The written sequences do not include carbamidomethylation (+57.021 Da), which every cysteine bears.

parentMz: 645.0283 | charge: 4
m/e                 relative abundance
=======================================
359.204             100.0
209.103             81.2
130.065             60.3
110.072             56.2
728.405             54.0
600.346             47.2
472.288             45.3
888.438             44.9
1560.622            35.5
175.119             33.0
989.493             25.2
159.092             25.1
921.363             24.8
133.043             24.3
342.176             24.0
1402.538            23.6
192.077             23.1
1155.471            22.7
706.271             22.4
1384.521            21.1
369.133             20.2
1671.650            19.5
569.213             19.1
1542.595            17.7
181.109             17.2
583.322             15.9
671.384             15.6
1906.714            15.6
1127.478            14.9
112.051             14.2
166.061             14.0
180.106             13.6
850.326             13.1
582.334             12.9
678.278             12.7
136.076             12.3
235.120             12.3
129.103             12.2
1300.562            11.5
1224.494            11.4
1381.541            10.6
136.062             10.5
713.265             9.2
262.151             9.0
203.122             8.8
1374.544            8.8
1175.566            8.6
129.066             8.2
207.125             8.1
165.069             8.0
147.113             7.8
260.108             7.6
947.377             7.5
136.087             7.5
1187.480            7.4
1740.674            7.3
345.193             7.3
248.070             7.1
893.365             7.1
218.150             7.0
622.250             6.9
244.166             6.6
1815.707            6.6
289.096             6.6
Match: AHCAEHSGAPHSCWTCGAQLPSR (high, 99%)
Modified residues: only the fixed ones
Chemical formula: C105H157N37O34S3
Monoisotopic mass: 2576.0856 Da
Error: -0.6 ppm
Matched intensity: 74%
Cleavages seen: 17 of 22
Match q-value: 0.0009
Stretches of unproven order: A1-H2, A4-E5, S7-G8, P10-H11, S12-C13
Annotation: imm H = 110.072, internal GA = 129.066, imm C(cam) = 133.043, imm W = 159.092, y1 = 175.119, y3 2+ = 180.106, a2 = 181.109, internal PH-CO = 207.125, b2 = 209.103, internal PH = 235.120, internal SC = 248.070, y2 = 262.151, internal CGA = 289.096, y3-NH3 = 342.176, y3 = 359.204, b3 = 369.133, y4 = 472.288, b5 = 569.213, y5-H2O = 582.334, y5-NH3 = 583.322, y5 = 600.346, y6 = 671.384, a6 = 678.278, b6 = 706.271, y7 = 728.405, b8 = 850.326, y8 = 888.438, a9 = 893.365, b9 = 921.363, y9 = 989.493, a11 = 1127.478, b11 = 1155.471, y10 = 1175.566, b12-H2O = 1224.494, a13 = 1374.544, b13-H2O = 1384.521, b13 = 1402.538, b15-H2O = 1671.650, b17 = 1906.714

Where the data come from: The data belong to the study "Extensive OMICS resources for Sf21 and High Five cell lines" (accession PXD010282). Species listed for the study: Spodoptera frugiperda and Trichoplusia ni. Sample conditions: strain: Sf21; material: cells; extract: tryptic peptides, high pH reversed-phase prefractionated; method: MaxQuant Andromeda peak list, HCD FTMS. Enzyme: trypsin. Charge deconvolution was applied to those fragments whose charge was readable.